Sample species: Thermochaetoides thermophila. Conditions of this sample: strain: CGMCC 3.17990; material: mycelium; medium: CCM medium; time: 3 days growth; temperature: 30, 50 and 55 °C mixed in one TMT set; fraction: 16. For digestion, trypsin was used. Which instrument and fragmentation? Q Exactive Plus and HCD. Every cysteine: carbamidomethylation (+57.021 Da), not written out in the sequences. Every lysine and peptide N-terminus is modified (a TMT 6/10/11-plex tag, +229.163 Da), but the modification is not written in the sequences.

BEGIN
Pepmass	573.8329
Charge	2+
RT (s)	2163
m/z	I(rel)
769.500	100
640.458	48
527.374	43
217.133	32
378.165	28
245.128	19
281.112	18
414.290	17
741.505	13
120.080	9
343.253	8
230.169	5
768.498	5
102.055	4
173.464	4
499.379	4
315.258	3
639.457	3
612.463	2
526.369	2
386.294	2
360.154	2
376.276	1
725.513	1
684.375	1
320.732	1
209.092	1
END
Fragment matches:
mz,ion
281.112,y2
378.165,y3
343.253,b1
414.290,b2
527.374,b3
640.458,b4
769.500,b5
360.154,y3-H2O
315.258,a1
386.294,a2
499.379,a3
612.463,a4
741.505,a5
217.133,int PF-CO
245.128,int PF
102.055,immonium E
120.080,immonium F
230.169,intact tag
Likeliest peptide: LALLEPFD (very high)
Formula: C52[13C]4H88N9[15N]O15; Theoretical neutral mass: 1145.6535 Da; Bonds covered: 6 of 7; Source protein: Aconitate hydratase, mitochondrial (CTHT_0062780, G0SE79); Measured neutral mass: 1145.651 Da; Peptide ends: one end was not made by the enzyme; Order not fixed by the main ion series: F7-D8